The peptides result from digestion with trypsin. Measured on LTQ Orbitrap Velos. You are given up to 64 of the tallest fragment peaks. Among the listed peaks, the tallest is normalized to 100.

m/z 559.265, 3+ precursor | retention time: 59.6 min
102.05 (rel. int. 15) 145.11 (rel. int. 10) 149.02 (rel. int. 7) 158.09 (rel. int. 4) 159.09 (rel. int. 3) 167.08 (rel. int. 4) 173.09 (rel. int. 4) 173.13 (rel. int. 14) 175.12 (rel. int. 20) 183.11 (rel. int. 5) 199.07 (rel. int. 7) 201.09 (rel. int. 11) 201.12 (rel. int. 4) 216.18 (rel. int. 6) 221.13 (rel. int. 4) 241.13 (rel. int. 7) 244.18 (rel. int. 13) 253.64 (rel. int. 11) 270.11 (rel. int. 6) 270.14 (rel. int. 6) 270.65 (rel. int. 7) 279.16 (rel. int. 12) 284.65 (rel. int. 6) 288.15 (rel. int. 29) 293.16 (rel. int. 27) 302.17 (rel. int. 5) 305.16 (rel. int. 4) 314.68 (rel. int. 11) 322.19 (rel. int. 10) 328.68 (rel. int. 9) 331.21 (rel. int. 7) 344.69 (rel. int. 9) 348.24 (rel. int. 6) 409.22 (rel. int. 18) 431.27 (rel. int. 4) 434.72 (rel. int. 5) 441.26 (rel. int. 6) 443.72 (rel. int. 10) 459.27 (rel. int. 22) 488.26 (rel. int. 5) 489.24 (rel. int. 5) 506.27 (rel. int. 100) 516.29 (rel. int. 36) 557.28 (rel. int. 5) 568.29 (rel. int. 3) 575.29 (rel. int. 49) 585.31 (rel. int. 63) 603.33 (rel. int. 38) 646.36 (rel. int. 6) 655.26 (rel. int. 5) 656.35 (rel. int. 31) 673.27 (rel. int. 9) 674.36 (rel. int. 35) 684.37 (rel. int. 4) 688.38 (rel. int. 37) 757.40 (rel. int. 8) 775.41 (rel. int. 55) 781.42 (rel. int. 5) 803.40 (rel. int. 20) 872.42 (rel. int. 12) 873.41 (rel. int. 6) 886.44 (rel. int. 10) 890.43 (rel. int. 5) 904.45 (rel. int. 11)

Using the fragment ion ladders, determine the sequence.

From precursor m/z 559.265 and charge 3+, the neutral mass comes to 1674.773 Da.

Starting from water plus a proton (19.018), the y series reads from the C-terminus:
y1 175.12: +156.10 = R
y2 322.19: +147.07 = F
y3 409.22: +87.03 = S
y4 506.27: +97.05 = P
y5 673.27: +167.00 = S(+79.97)
Last y ion to whole peptide (MH+): 1002.51 = a gap, not read here

b ladder (N-terminus first), start = proton (1.007):
b1 244.18: +243.17 = V with the terminal +144.10
b2 331.21: +87.03 = S
b3 459.27: +128.06 = Q
b4 516.29: +57.02 = G
b6 674.36: +158.07 = maybe A + S, or G + T; order not shown
b7 803.40: +129.04 = E
b8 890.43: +87.03 = S

The complement of y 673.27 lies 113.09 from b 890.43: L/I

The steps fix [+144.1021]-VSQG(158.07 Da)ESLS[+79.9663]PSFR, where a mass stands for residues that they leave open. L = Leu or Ile.

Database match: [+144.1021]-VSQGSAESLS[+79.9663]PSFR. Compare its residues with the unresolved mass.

SA weighs 158.069, for the gap of 158.07.
Peptide mass: 1674.774 Da (calculated).

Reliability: 0.98
Ions assigned: 102.05 is imm E | 145.11 is cleaved tag | 158.09 is y1-NH3 | 173.09 is AE-CO internal | 173.13 is SL-CO internal | 175.12 is y1 | 183.11 is SL-H2O internal | 201.09 is AE internal | 201.12 is SL internal | 216.18 is a1 | 244.18 is b1 | 253.64 is y4++ | 288.15 is y5-H3PO4++ | 305.16 is y2-NH3 | 322.19 is y2 | 331.21 is b2 | 344.69 is y6-H3PO4++ | 409.22 is y3 | 431.27 is a3 | 441.26 is b3-H2O | 459.27 is b3 | 488.26 is y4-H2O | 489.24 is y4-NH3 | 506.27 is y4 | 516.29 is b4 | 575.29 is y5-H3PO4 | 585.31 is b5-H2O | 646.36 is a6 | 655.26 is y5-H2O | 656.35 is b6-H2O | 673.27 is y5 | 674.36 is b6 | 688.38 is y6-H3PO4 | 775.41 is y7-H3PO4 | 803.40 is b7 | 872.42 is b8-H2O | 873.41 is b8-H2O iso1 | 890.43 is b8 | 904.45 is y8-H3PO4